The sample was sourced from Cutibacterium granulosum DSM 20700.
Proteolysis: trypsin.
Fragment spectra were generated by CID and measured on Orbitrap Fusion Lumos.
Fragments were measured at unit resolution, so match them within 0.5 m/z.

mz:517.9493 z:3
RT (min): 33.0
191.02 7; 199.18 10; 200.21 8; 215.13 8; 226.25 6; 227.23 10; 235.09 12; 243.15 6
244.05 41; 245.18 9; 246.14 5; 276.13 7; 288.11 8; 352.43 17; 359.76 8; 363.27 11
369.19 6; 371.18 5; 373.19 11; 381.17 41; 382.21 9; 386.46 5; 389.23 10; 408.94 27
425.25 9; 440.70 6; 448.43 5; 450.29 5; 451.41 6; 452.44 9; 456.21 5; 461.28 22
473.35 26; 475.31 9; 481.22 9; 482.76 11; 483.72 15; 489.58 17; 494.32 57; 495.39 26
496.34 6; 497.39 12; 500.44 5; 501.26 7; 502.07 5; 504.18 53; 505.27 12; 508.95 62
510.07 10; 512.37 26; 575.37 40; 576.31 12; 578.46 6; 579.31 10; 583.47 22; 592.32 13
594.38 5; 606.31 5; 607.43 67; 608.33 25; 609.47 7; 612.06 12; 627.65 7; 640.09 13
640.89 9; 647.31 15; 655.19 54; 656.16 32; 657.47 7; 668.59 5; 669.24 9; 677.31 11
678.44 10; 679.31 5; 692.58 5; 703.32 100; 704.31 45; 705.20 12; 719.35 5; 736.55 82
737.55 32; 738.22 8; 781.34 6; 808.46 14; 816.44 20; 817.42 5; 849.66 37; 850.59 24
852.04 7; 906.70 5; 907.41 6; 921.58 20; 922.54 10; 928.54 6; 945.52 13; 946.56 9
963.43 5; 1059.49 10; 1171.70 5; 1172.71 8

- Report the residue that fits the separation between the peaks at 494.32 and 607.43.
  With a residue mass of 113.08, leucine or isoleucine (L/I) matches the gap of 113.11.

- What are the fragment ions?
  381.17	y3
494.32	y4
607.43	y5
736.55	y6
849.66	y7
425.25	y7++
489.58	y8++
373.19	b3
504.18	b4
575.37	b5
288.11	b5++
352.43	b6++
816.44	b7
408.94	b7++
945.52	b8
473.35	b8++
1171.70	b10
363.27	y3-H2O
227.23	y2-NH3 or b2-NH3
244.05	y2 or b2
655.19	y11++ or b11++
703.32	b6 or b12++
382.21	y3 M+1
505.27	b4 M+1
576.31	b5 M+1
608.33	y5 M+1
737.55	y6 M+1
817.42	b7 M+1
850.59	y7 M+1
946.56	b8 M+1

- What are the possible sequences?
  RSEMAQLELLHPK
Reliability: 99%

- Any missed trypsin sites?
  The missed-cleavage count is 1, with no cut after R1.

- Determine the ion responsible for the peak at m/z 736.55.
  The ion y6 accounts for m/z 736.55: the last 6 residues (ELLHPK), charge 1+.

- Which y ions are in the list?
  y3, y4, y5, y6, y7 and y8.